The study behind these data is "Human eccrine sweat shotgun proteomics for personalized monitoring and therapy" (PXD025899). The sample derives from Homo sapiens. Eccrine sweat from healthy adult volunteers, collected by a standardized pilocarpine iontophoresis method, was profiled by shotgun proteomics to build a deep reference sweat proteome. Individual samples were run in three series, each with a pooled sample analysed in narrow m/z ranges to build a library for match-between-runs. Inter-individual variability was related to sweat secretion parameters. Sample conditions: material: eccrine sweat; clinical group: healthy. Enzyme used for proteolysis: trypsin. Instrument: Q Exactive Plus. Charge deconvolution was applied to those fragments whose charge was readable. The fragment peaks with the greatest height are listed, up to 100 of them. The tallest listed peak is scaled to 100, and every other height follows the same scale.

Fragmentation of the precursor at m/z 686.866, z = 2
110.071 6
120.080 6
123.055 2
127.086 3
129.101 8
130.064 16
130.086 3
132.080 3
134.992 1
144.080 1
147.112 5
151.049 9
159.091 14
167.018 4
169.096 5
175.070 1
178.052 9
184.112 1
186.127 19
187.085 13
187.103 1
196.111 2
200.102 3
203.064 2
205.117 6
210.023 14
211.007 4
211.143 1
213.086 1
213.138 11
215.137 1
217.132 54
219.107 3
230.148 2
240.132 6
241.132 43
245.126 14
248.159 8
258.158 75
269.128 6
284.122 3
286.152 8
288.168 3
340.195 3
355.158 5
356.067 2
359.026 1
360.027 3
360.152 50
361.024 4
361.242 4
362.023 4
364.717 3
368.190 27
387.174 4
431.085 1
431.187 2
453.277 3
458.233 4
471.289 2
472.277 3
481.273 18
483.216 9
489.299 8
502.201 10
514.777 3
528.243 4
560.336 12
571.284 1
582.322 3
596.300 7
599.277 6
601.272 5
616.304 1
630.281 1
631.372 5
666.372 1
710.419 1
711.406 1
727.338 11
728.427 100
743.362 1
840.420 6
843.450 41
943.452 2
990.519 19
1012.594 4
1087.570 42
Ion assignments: 147.112 -> y1, 248.159 -> y2, 361.242 -> y3, 489.299 -> y4, 560.336 -> y5, 631.372 -> y6, 728.427 -> y7, 364.717 -> y7++, 843.450 -> y8, 990.519 -> y9, 1087.570 -> y10, 286.152 -> b2, 129.101 -> y1-H2O, 130.086 -> y1-NH3, 230.148 -> y2-H2O, 471.289 -> y4-H2O, 472.277 -> y4-NH3, 710.419 -> y7-H2O, 258.158 -> a2, 169.096 -> internal-PA, 200.102 -> internal-AQ, 213.086 -> internal-DP, 215.137 -> internal-IT, 217.132 -> internal-PF-CO, 240.132 -> internal-PAA, 245.126 -> internal-PF, 284.122 -> internal-DPA, 355.158 -> internal-DPAA, 360.152 -> internal-PFD, 368.190 -> internal-PAAQ, 431.187 -> internal-FDPA, 481.273 -> internal-PAAQI, 528.243 -> internal-PFDPA, 582.322 -> internal-PAAQIT, 599.277 -> internal-PFDPAA, 120.080 -> imm. F, 159.091 -> imm. W
Match: WVPFDPAAQITK, probability 99%
Theoretical neutral mass: 1371.7187 Da | Explained intensity: 67% | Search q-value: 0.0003 | Protein match: Zinc-alpha-2-glycoprotein (AZGP1, P25311) | Position in protein: 154-165 | Organism: Homo sapiens | Cleavage: one end was not made by the enzyme